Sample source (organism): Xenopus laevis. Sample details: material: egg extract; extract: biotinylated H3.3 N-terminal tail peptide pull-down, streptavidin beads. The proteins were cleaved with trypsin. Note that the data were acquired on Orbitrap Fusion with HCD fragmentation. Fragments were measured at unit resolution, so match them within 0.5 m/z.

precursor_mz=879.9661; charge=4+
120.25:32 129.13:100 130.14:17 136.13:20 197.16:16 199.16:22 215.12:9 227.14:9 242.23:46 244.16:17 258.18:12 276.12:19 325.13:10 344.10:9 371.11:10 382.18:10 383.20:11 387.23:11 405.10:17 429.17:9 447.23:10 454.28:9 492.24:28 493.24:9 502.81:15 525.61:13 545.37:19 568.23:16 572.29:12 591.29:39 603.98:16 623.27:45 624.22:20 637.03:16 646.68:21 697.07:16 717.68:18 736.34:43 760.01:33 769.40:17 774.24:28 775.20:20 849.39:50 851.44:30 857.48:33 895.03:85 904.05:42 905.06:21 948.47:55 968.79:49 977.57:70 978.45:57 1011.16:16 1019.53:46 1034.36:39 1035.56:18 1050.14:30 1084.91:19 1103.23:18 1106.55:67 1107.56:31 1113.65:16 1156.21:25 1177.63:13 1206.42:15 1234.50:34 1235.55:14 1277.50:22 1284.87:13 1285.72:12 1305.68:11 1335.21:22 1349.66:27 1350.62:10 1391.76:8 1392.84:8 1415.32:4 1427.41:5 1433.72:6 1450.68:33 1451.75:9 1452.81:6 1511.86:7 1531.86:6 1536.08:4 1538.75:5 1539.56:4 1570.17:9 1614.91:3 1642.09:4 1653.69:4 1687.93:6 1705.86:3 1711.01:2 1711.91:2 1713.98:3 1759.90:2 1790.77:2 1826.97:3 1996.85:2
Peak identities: [(276.12, "y2"), (405.10, "y3"), (492.24, "y4"), (623.27, "y5"), (736.34, "y6"), (849.39, "y7"), (948.47, "y8"), (1019.53, "y9"), (1106.55, "y10"), (1177.63, "y11"), (1234.50, "y12"), (1349.66, "y13"), (1450.68, "y14"), (242.23, "b2"), (545.37, "b10^2+"), (760.01, "b15^2+"), (904.05, "b18^2+"), (977.57, "b19^2+"), (1034.36, "b20^2+"), (1084.91, "b21^2+"), (1206.42, "b24^2+"), (857.48, "b26^3+"), (129.13, "y1-H2O"), (258.18, "y2-H2O"), (387.23, "y3-H2O"), (1433.72, "y14-NH3"), (1415.32, "y28-H2O^2+"), (1614.91, "b16-H2O"), (895.03, "b18-H2O^2+"), (968.79, "b19-H2O^2+"), (120.25, "imm. F"), (493.24, "y4 isotope"), (624.22, "y5 isotope"), (1107.56, "y10 isotope"), (1235.55, "y12 isotope"), (1350.62, "y13 isotope"), (1451.75, "y14 isotope")]
Matches: {"LKPAFIKPHGSVTAANSSFLTDGASAVLIMSEEK": 0.99}
Molecular formula: C157H254N40O49S; Calculated mass: 3515.8334 Da; Matched intensity: 59%; Cleavages seen: 18 of 33; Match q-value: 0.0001; Source protein: Trifunctional enzyme subunit beta, mitochondrial (XELAEV_18028316mg, A0A974HKZ7); Position in protein: 288-321; Organism: Xenopus laevis; Residues the ladder does not order: L1-K2, P3-G10, S11-A15, N16-S18, E33-K34